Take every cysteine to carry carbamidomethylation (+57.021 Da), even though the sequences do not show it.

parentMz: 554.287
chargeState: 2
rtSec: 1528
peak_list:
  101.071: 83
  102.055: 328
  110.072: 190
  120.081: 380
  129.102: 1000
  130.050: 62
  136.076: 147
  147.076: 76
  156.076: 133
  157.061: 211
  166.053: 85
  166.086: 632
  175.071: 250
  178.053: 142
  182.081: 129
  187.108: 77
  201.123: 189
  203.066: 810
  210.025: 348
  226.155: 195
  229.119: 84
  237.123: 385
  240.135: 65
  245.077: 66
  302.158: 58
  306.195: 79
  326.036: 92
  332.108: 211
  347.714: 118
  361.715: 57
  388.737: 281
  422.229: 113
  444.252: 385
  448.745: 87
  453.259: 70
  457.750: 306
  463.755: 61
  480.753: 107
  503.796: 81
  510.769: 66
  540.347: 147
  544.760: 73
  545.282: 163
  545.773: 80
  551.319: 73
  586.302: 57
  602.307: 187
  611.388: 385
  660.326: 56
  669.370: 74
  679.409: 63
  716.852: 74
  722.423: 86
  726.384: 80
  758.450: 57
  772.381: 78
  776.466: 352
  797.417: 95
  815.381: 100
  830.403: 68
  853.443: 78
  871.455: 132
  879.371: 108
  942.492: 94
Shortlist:
1. SDEPKKSVAF: confident
Modified residues: none; Theoretical neutral mass: 1106.5608 Da; Bonds covered: 8 of 9; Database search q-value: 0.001; Measured neutral mass: 1106.559 Da; Termini: one end was not made by the enzyme; Order not shown by the fragments: K6-S7
Peak identities: b2 = 203.066 | y1 = 166.086 | y2 = 237.123 | y8-H2O 2+ = 444.252 | internal PKKSVA = 611.388 | imm. F = 120.081 | y7 = 776.466 | imm. E = 102.055 | y7 2+ = 388.737 | a2 = 175.071 | b3 = 332.108 | internal PK = 226.155 | parent-H2O 2+ = 545.282 | internal PKKSV = 540.347 | b8 = 871.455 | b9 = 942.492 | parent-NH3 2+ = 545.773 | b7 = 772.381 | b8-H2O = 853.443 | internal SV = 187.108 | y5 = 551.319 | y8 2+ = 453.259 | y9 2+ = 510.769 | internal DE = 245.077 | y6 = 679.409 | y7-H2O = 758.450

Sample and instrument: Derived from Homo sapiens. Sarkosyl-insoluble filaments, HFIP disassembly, urea, reduction/alkylation, chymotrypsin digestion, STAGE-tip fractionation (5-60% MeCN), nanoLC C18, Q Exactive Plus, DDA top15. The sample: material: prefrontal cortex, sarkosyl-insoluble filament extract; clinical group: FTLD-TDP type C; extract: sarkosyl-insoluble, chymotrypsin digest; fraction: 1. The sample was digested using chymotrypsin. MS/MS on Q Exactive Plus, fragmentation by HCD.